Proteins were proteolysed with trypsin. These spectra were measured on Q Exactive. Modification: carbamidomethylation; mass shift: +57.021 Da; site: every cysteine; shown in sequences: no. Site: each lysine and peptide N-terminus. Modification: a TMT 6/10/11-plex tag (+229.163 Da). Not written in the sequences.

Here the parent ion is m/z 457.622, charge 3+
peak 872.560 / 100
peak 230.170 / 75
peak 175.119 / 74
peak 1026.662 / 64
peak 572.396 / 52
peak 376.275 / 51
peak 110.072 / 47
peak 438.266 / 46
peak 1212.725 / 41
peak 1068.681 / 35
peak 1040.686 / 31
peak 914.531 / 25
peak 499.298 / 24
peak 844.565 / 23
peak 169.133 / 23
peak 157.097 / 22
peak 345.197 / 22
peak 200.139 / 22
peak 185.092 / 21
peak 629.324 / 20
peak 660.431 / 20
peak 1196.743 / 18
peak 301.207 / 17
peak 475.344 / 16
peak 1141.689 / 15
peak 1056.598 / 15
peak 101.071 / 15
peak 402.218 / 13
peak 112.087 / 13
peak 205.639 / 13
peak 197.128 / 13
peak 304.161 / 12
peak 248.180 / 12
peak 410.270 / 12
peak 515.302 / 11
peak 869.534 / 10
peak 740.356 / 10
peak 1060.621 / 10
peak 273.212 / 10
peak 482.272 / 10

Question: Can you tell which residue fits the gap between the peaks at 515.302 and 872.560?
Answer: Taking the difference yields 357.258, in agreement with lysine (K) with a TMT 6/10/11-plex tag, residue mass 357.258.

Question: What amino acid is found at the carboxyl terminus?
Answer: Arginine (R)

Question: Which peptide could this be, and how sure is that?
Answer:
- DGLKPVQR (99%)

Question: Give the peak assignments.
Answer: 175.119 y_1, 499.298 y_4, 1026.662 y_7, 345.197 b_1, 402.218 b_2, 515.302 b_3, 872.560 b_4, 1068.681 b_6, 1196.743 b_7, 482.272 y_4-17, 844.565 a_4, 1040.686 a_6, 101.071 imm. Q, 112.087 imm. R-17, 230.170 intact tag